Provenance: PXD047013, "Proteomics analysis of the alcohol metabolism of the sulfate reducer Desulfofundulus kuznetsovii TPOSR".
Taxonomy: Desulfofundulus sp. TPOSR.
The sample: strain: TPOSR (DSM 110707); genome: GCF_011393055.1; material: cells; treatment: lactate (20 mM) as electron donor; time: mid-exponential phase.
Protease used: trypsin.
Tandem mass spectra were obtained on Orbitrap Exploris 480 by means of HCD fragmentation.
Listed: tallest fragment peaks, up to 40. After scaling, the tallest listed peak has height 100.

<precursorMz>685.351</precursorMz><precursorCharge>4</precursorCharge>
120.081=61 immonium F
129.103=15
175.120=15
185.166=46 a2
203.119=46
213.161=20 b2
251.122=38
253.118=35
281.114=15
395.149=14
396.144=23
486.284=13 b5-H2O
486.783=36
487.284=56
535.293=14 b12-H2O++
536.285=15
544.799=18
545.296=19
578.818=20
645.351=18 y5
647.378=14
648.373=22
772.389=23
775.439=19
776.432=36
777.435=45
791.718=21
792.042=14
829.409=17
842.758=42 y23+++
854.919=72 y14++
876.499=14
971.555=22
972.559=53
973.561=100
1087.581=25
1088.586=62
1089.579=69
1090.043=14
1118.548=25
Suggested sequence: VLPGHGPASTIGEEARYNPFLNGRW 60% / anything else 40%